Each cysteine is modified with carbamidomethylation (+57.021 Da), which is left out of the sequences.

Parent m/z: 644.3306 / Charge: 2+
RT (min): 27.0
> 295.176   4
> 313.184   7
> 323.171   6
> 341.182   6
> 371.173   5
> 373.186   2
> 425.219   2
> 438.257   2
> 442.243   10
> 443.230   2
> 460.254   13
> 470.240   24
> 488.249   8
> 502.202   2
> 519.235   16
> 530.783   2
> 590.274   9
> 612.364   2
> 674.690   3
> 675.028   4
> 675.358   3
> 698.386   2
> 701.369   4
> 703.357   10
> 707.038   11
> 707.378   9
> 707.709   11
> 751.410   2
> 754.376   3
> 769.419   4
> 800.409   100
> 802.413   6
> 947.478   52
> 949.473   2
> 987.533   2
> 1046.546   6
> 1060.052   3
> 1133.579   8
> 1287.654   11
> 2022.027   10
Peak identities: y4 519.235; y5 +A 590.274; y6 +L 703.357; y7 +P 800.409; y8 +F 947.478; y9 +V 1046.546; y10 +S 1133.579; b4 341.182; b5 +F 488.249; b7 +PL 698.386; b8 +A 769.419; b4-H2O 323.171; b5-H2O 470.240; b8-H2O 751.410; a5 460.254; parent 1287.654
Interpretation: GPSVFPLAPCSR
ID confidence: 0.99
Chemical formula: C57H90N16O16S; Theoretical neutral mass: 1286.6441 Da; Backbone bonds with an ion: 7 of 11; Observed mass: 1286.647 Da; Residues the ladder does not order: G1-P2, P9-R12

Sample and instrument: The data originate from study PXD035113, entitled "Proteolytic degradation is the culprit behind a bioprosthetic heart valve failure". Source organism: Homo sapiens. Enzyme used for proteolysis: trypsin. Acquired on maXis.